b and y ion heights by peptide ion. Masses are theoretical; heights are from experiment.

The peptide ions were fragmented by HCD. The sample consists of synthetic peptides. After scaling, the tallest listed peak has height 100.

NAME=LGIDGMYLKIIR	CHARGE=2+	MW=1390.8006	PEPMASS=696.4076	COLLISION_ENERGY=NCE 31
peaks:
(171.113 24) b2+; (175.119 36) y1+; (284.197 5) b3+; (288.203 20) y2+; (399.224 17) b4+; (401.287 23) y3+; (497.299 38) y8++; (529.382 36) y4+; (554.813 51) y9++; (611.355 27) y10++
(639.866 57) y11++; (642.466 37) y5+; (805.529 67) y6+; (936.570 22) y7+; (991.528 4) b9+; (993.591 78) y8+; (1104.612 5) b10+; (1108.618 100) y9+; (1278.724 11) y11+

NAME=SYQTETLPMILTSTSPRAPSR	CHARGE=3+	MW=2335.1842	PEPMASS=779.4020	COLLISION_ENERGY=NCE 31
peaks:
(175.119 4) y1+; (251.103 9) b2+; (359.204 2) y3+; (379.161 6) b3+; (430.241 1) y4+; (479.757 1) y9++; (480.209 4) b4+; (530.281 4) y10++; (586.823 5) y11++; (609.251 1) b5+
(643.365 3) y12++; (683.395 1) y6+; (708.885 3) y13++; (710.299 1) b6+; (757.411 100) y14++; (813.953 19) y15++; (823.383 1) b7+; (864.477 44) y16++; (928.999 22) y17++; (958.506 5) y9+
(979.522 46) y18++; (1043.552 7) y19++; (1059.554 1) y10+

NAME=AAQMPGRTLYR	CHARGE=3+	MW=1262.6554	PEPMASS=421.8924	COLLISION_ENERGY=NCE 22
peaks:
(136.074 2) imm(Y); (143.081 15) b2+; (175.119 1) y1+; (271.140 10) b3+; (383.222 2) y6++; (402.181 1) b4+; (431.748 50) y7++; (497.269 51) y8++; (561.298 100) y9++; (596.816 19) y10++

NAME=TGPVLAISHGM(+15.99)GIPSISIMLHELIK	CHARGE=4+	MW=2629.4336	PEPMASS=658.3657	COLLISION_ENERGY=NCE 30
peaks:
(147.113 34) y1+; (159.076 27) b2+; (256.129 21) b3+; (260.197 7) y2+; (355.198 19) b4+; (376.737 9) y6++; (442.257 7) y7++; (460.935 6) y12+++; (498.799 15) y8++; (502.324 6) y4+
(542.315 32) y9++; (631.343 6) y17+++; (639.382 42) y5+; (660.353 22) y18+++; (690.900 71) y12++; (698.048 24) y19+++; (721.727 76) y20+++; (752.466 46) y6+; (759.422 100) y21+++; (792.445 25) y22+++
(824.795 6) y23+++; (877.981 16) y16++; (883.507 71) y7+; (946.510 6) y17++; (996.591 29) y8+; (1083.623 59) y9+; (1380.792 38) y12+

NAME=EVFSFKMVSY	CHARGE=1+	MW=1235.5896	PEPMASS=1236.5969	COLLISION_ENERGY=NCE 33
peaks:
(229.118 100) b2+; (376.187 55) b3+; (463.219 58) b4+; (610.287 13) b5+; (627.317 41) y5+; (738.382 13) b6+; (774.385 10) y6+; (869.423 79) b7+; (968.491 18) b8+

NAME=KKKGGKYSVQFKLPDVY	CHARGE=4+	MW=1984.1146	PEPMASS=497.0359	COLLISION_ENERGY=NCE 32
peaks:
(129.102 24) b2++; (182.081 100) y1+; (257.197 8) b2+; (281.150 5) y2+; (314.219 1) b6++; (385.292 2) b3+; (395.750 3) b7++; (439.266 3) b8++; (460.610 1) b12+++; (488.801 10) b9++
(493.229 1) y4+; (498.305 6) b13+++; (530.656 3) b14+++; (552.830 9) b10++; (568.998 58) b15+++; (602.021 20) b16+++; (606.313 1) y5+; (626.364 8) b11++; (627.430 1) b6+; (690.411 10) b12++
(734.408 1) y6+; (746.954 18) b13++; (790.493 1) b7+; (795.480 1) b14++; (852.993 7) b15++; (877.525 1) b8+; (881.477 1) y7+; (976.594 1) b9+; (1104.652 1) b10+; (1251.721 1) b11+